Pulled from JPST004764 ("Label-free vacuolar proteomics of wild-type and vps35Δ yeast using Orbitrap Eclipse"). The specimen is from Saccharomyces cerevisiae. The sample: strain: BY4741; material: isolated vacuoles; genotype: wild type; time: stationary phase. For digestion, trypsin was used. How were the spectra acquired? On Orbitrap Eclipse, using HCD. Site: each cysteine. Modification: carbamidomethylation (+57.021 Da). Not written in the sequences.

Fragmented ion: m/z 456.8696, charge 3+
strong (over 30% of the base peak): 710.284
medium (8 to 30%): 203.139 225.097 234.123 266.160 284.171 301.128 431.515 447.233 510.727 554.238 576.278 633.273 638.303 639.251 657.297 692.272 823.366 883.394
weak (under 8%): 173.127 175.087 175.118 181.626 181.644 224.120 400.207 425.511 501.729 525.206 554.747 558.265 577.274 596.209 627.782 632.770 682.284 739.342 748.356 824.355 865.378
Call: NFSHGSYEYHK [0.99]
Modified residues: none
Molecular formula: C62H81N17O19
Error: -1.8 ppm
Backbone bonds with an ion: 8 of 10
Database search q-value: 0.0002
Protein's organism: Saccharomyces cerevisiae
Neutral mass: 1367.587 Da
Order not fixed by the main ion series: G5-S6, H10-K11
What each peak is:
284.171 → y2
447.233 → y3
224.120 → y3 2+
576.278 → y4
739.342 → y5
883.394 → y7
510.727 → y8 2+
554.238 → y9 2+
627.782 → y10 2+
266.160 → y2-H2O
558.265 → y4-H2O
865.378 → y7-H2O
501.729 → y8-H2O 2+
234.123 → a2